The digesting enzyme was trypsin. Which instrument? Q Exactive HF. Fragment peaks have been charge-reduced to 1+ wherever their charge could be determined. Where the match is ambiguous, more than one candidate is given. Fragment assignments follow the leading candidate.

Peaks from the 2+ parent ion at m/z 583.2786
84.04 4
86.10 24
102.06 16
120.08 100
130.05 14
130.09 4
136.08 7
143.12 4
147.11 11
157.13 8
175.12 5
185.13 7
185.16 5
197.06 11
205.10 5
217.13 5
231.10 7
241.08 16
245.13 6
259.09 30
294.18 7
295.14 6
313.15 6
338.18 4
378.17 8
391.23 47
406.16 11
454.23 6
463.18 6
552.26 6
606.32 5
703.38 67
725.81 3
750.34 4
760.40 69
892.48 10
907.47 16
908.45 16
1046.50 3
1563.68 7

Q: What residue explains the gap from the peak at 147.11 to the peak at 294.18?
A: Measured gap 147.07 versus residue mass 147.07: a match to phenylalanine (F).

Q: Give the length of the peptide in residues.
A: 10 amino acid residues.

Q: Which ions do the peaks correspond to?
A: 147.11 (y1) | 294.18 (y2) | 391.23 (y3) | 606.32 (y5) | 703.38 (y6) | 760.40 (y7) | 907.47 (y8) | 454.23 (y8(2+)) | 130.05 (b1) | 259.09 (b2) | 406.16 (b3) | 463.18 (b4) | 130.09 (y1-NH3) | 241.08 (b2-H2O) | 102.06 (a1) | 231.10 (a2) | 378.17 (a3) | 205.10 (int. FG) | 217.13 (int. PF-CO) | 245.13 (int. PF) | 295.14 (int. PSQ-H2O) | 313.15 (int. PSQ) | 84.04 (immonium E-H2O) | 120.08 (immonium F)

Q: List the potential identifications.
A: (+27.99)-TEFGPSQPFK
How sure: 0.85
Could also be: T(+27.99)EFGPSQPFK (confidence 0.05)
Localization is not certain.